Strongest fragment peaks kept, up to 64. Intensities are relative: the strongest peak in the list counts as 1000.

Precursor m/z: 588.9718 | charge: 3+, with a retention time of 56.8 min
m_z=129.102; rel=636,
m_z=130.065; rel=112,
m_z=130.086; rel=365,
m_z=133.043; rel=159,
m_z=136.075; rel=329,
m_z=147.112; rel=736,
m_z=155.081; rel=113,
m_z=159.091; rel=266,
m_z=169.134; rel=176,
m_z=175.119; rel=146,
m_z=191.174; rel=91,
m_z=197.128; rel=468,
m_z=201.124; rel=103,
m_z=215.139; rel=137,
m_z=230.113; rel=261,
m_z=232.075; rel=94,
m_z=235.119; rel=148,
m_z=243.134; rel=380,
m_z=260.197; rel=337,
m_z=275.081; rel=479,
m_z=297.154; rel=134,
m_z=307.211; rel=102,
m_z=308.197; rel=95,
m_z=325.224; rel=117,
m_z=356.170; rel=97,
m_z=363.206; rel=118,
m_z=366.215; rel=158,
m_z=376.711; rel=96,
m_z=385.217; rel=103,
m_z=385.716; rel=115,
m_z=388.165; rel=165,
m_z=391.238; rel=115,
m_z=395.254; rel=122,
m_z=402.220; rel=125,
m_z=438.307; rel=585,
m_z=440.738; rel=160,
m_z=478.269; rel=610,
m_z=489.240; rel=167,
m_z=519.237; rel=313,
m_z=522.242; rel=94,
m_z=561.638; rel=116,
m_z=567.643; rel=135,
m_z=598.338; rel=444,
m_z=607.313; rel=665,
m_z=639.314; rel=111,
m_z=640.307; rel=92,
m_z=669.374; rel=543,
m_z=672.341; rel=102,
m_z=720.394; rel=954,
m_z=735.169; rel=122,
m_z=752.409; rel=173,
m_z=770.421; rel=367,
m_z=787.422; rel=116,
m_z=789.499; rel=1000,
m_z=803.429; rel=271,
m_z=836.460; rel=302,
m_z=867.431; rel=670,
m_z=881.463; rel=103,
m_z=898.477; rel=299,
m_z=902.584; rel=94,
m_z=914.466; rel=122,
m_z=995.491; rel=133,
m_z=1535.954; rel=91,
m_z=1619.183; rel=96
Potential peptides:
- KPVIC[Carbamidomethyl]ATQM[Oxidation]LESMIK	99%
Mass error: -2.7 ppm | Cleavages seen: 12 of 14 | Observed mass: 1763.894 Da
What each peak is: 129.102 -> y1-H2O; 130.086 -> y1-NH3; 133.043 -> imm C(cam); 147.112 -> y1; 169.134 -> int PV-CO; 197.128 -> int PV; 215.139 -> int LE-CO; 230.113 -> int TQ; 232.075 -> int C[Carbamidomethyl]A; 243.134 -> int LE; 260.197 -> y2; 307.211 -> b3-H2O; 308.197 -> b3-NH3; 325.224 -> b3; 376.711 -> b7-H2O²⁺; 385.716 -> b7²⁺; 391.238 -> y3; 438.307 -> b4; 440.738 -> b8-H2O²⁺; 478.269 -> y4; 489.240 -> y8-H2O²⁺; 567.643 -> precursor-CH4SO³⁺; 598.338 -> b5; 607.313 -> y5; 669.374 -> b6; 720.394 -> y6; 752.409 -> b7-H2O; 770.421 -> b7; 803.429 -> y7-CH4SO; 867.431 -> y7; 881.463 -> b8-NH3; 898.477 -> b8; 995.491 -> y8

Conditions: The material is from Homo sapiens. Sample conditions: run type: fraction series; material: primary fibroblasts, quiescent; genotype: mixed 1:1: Atg5 knockout and wild type with vector; method: SILAC 13C6 Arg/Lys heavy (wild type) vs light (Atg5-/-), high-pH fractionation, Q Exactive; silac mix: heavy wild type plus vector, light Atg5-/-; fraction: fraction 7. How were the ions fragmented? By HCD.